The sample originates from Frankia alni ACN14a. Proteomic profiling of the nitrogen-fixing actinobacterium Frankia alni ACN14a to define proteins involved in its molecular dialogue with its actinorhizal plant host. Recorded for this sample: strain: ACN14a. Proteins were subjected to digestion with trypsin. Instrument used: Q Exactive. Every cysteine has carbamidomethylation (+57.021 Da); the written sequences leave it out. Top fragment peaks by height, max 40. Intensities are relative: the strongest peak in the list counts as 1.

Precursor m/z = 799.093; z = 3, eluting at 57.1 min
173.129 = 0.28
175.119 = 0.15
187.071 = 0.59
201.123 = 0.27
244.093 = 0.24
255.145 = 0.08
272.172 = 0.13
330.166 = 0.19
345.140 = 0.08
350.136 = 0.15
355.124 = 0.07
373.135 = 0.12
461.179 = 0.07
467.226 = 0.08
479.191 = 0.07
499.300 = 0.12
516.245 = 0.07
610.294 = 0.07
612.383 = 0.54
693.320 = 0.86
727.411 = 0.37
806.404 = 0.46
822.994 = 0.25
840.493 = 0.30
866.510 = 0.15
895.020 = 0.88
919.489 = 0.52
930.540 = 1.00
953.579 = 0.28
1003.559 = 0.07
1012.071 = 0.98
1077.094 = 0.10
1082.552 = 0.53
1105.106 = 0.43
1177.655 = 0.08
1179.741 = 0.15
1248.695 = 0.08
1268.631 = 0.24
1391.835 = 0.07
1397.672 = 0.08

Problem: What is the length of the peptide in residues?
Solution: The peptide has 22 residues.

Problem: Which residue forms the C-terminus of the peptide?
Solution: That is arginine (R).

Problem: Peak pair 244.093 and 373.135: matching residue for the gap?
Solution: Gap of 129.042 observed, consistent with residue mass 129.043 for glutamate (E).

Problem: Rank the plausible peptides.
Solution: GEGEYAGSPRPDLILLDLNLPR
How sure: very high, 99%

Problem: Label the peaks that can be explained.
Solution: 175.12 = y1 | 187.07 = b2 | 244.09 = b3 | 255.15 = y2-NH3 | 272.17 = y2 | 345.14 = a4 | 350.14 = int GEY | 355.12 = b4-H2O | 373.14 = b4 | 499.30 = y4 | 612.38 = y5 | 727.41 = y6 | 822.99 = y14^2 | 840.49 = y7 | 866.51 = y15^2 | 895.02 = y16^2 | 930.54 = y17^2 | 953.58 = y8 | 1003.56 = y18-NH3^2 | 1012.07 = y18^2 | 1105.11 = y20^2 | 1179.74 = y10 | 1391.84 = y12
Likely co-fragmented peptide: SLEWYLLPEYER [z=2] - 201.12 = b2 | 330.17 = b3 | 467.23 = y3 | 516.25 = b4 | 693.32 = y5 | 806.40 = y6 | 919.49 = y7 | 1082.55 = y8 | 1268.63 = y9 | 1397.67 = y10